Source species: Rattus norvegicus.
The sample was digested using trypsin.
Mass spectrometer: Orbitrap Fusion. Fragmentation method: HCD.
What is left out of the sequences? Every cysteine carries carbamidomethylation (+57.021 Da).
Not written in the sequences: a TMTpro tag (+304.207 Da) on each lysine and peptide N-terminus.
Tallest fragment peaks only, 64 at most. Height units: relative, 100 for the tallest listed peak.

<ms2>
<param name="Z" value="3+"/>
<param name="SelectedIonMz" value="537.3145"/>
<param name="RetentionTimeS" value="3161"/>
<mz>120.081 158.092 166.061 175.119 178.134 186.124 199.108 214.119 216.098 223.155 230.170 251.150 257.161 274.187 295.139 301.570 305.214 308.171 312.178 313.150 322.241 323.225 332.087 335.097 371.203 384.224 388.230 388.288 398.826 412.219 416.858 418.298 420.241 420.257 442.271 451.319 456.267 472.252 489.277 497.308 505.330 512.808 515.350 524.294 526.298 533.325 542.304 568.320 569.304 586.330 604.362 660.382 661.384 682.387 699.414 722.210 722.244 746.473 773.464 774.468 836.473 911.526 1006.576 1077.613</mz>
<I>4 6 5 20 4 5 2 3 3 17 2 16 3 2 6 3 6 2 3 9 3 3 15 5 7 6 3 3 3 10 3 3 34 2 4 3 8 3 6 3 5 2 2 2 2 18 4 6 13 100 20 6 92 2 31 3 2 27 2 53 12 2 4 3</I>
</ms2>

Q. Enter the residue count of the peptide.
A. The peptide has 12 residues.

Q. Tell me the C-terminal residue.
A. It is arginine (R).

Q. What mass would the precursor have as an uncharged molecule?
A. Neutral mass = 3 × (m/z − 1.00728) = 1608.922 Da.

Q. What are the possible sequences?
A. DIAGIHLPTNVR, probability 99%

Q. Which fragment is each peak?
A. 158.092 is y1-NH3, 175.119 is y1, 186.124 is internal NV-CO, 199.108 is internal PT, 214.119 is internal NV, 216.098 is internal TN, 223.155 is internal IH-CO, 251.150 is internal IH, 257.161 is y2-NH3, 274.187 is y2, 295.139 is internal PTN-H2O, 305.214 is intact tag, 308.171 is internal GIH, 313.150 is internal PTN, 371.203 is y3-NH3, 388.230 is y3, 412.219 is internal PTNV, 420.241 is b1, 456.267 is b6^2, 472.252 is y4-NH3, 489.277 is y4, 505.330 is a2, 512.808 is b7^2, 533.325 is b2, 568.320 is y5-H2O, 569.304 is y5-NH3, 586.330 is y5, 604.362 is b3, 661.384 is b4, 682.387 is y6-NH3, 699.414 is y6, 746.473 is a5, 774.468 is b5, 836.473 is y7, 911.526 is b6, 1006.576 is y9, 1077.613 is y10

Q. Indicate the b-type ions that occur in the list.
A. b1, b2, b3, b4, b5, b6 and b7.

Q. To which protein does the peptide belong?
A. Protein arginine methyltransferase 9 (Prmt9, A0A8I6AMT6), residues 357 to 368.

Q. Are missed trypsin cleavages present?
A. No missed cleavages.